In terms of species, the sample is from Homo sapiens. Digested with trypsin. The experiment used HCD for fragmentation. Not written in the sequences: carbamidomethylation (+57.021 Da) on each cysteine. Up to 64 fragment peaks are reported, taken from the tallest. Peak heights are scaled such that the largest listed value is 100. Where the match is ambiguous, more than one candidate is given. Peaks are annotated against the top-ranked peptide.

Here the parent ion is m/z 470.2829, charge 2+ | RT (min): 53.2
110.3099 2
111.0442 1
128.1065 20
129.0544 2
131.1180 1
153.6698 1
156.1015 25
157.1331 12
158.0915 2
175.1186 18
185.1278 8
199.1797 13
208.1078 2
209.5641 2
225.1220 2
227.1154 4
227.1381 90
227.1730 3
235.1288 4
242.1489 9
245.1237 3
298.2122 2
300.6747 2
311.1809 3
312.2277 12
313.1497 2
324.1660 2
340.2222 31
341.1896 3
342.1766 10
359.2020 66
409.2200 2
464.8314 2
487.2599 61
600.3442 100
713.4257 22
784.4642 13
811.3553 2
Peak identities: 175.1186 is y1; 359.2020 is y3; 487.2599 is y4; 600.3442 is y5; 300.6747 is y5^2+; 713.4257 is y6; 784.4642 is y7; 156.1015 is b1; 227.1381 is b2; 340.2222 is b3; 158.0915 is y1-NH3; 245.1237 is y2-NH3; 341.1896 is y3-H2O; 342.1766 is y3-NH3; 235.1288 is y4-H2O^2+; 128.1065 is a1; 312.2277 is a3; 157.1331 is int(AL-CO); 185.1278 is int(AL); 199.1797 is int(LI-CO); 227.1730 is int(LI); 242.1489 is int(IQ); 298.2122 is int(ALI); 313.1497 is int(QPS)
Potential peptides:
#1 (ac)-LALIQPSR 99%
Modifications: acetylation on the N-terminus
Calculated mass: 938.5549 Da
Error: -3.9 ppm
Share of listed intensity explained: 95%
Bond coverage: 6 of 7
From protein: Phosphoserine phosphatase (PSPH, P78330)
Protein's organism: Homo sapiens